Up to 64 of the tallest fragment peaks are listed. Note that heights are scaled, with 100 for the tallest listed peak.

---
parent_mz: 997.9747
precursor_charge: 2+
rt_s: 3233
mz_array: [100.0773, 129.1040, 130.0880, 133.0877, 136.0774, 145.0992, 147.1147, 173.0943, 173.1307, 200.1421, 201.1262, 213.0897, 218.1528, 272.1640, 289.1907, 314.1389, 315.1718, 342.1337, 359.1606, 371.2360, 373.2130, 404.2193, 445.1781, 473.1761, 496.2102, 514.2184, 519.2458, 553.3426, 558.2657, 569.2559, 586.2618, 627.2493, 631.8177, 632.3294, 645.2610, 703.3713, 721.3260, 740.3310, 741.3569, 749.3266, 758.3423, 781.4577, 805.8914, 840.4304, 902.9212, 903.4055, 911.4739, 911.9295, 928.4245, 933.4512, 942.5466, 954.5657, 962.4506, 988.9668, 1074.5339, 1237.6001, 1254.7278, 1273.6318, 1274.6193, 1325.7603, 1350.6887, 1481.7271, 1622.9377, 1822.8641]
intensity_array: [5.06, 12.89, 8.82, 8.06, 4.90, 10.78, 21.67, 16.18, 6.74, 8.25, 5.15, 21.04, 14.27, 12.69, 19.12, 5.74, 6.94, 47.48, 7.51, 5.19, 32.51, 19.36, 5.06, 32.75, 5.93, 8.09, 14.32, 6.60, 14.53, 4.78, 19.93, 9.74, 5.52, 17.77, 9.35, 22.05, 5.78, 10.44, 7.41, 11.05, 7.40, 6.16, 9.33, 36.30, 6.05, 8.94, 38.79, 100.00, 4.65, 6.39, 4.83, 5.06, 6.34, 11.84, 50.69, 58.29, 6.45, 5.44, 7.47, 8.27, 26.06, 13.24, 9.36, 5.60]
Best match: ATPDEMLYYAHALDDAAK
Conf.: secure
Not ruled out: none close
Molecular formula: C88H131N21O30S
Calculated monoisotopic mass: 1993.9091 Da
Explained intensity: 81%
Cleavages seen: 16 of 17
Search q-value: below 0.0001
Neutral mass: 1993.935 Da
Residues whose order the peaks leave open: P3-D4
Peak identities: 129.1040 y1-H2O, 130.0880 y1-NH3, 136.0774 immonium Y, 145.0992 a2, 147.1147 y1, 173.0943 b2, 200.1421 y2-H2O, 201.1262 y2-NH3, 213.0897 int PD, 218.1528 y2, 272.1640 y3-NH3, 289.1907 y3, 314.1389 int TPD, 342.1337 int PDE, 404.2193 y4, 473.1761 int PDEM, 496.2102 b5-H2O, 514.2184 b5, 519.2458 y5, 586.2618 int PDEML, 627.2493 b6-H2O, 632.3294 y6, 645.2610 b6, 703.3713 y7, 740.3310 b7-H2O, 749.3266 int PDEMLY, 758.3423 b7, 805.8914 y14++, 840.4304 y8, 902.9212 y16-H2O++, 903.4055 b8-H2O, 911.4739 y9, 911.9295 y16++, 962.4506 y17++, 988.9668 precursor-H2O++, 1074.5339 y10, 1237.6001 y11, 1350.6887 y12, 1481.7271 y13, 1822.8641 y16

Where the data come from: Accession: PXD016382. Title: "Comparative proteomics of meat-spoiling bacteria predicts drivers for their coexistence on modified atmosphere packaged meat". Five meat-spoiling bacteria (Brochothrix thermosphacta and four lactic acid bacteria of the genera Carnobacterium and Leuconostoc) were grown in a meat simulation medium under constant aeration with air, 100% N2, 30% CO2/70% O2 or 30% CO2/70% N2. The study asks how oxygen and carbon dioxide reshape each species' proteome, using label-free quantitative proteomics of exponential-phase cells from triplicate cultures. Sample conditions: material: bacterial cells; medium: meat simulation medium; time: exponential growth phase. The sample was digested using trypsin. Data were collected with HCD fragmentation on Q Exactive HF-X.